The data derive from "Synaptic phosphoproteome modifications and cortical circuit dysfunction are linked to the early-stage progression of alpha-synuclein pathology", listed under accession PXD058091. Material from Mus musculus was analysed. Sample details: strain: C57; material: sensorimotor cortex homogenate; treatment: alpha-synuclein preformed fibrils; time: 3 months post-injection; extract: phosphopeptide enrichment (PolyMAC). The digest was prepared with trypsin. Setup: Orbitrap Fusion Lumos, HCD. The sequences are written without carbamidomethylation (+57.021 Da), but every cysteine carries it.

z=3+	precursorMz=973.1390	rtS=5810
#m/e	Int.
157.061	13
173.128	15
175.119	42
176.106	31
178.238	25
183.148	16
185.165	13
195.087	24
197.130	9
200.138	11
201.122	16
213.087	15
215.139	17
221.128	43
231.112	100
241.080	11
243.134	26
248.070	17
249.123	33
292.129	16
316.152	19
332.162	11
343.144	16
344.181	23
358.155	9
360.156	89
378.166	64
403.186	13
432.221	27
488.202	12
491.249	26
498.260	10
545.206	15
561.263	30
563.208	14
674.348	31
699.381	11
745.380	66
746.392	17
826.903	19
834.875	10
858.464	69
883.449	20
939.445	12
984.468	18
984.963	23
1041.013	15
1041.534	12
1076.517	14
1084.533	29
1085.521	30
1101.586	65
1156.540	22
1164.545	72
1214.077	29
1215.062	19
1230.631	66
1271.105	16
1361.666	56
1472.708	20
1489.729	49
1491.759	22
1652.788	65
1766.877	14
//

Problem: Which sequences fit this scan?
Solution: FTELVCSLSDIYQMEKDIAIEQER
Est. probability: 99%

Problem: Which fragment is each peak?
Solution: 175.12 = y1, 432.22 = y3, 561.26 = y4, 674.35 = y5, 745.38 = y6, 858.46 = y7, 1101.59 = y9, 1230.63 = y10, 1361.67 = y11, 1489.73 = y12, 1652.79 = y13, 826.90 = y13++, 883.45 = y14++, 984.47 = y16++, 1041.01 = y17++, 1084.53 = y18++, 1164.55 = y19++, 1214.08 = y20++, 249.12 = b2, 378.17 = b3, 491.25 = b4, 1472.71 = y12-NH3, 231.11 = b2-H2O, 360.16 = b3-H2O, 221.13 = a2, 173.13 = int. SL-CO, 201.12 = int. SL, 215.14 = int. EL-CO, 243.13 = int. EL, 248.07 = int. CS, 292.13 = int. YQ, 316.15 = int. LSD, 344.18 = int. TEL, 984.96 = y16++ 13C

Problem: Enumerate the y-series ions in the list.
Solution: y1, y3, y4, y5, y6, y7, y9, y10, y11, y12, y13, y14, y16, y17, y18, y19 and y20.

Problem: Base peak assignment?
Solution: The ion at m/z 231.112 is b2-H2O, corresponding to the first 2 residues (FT), charge 1+ after loss of water.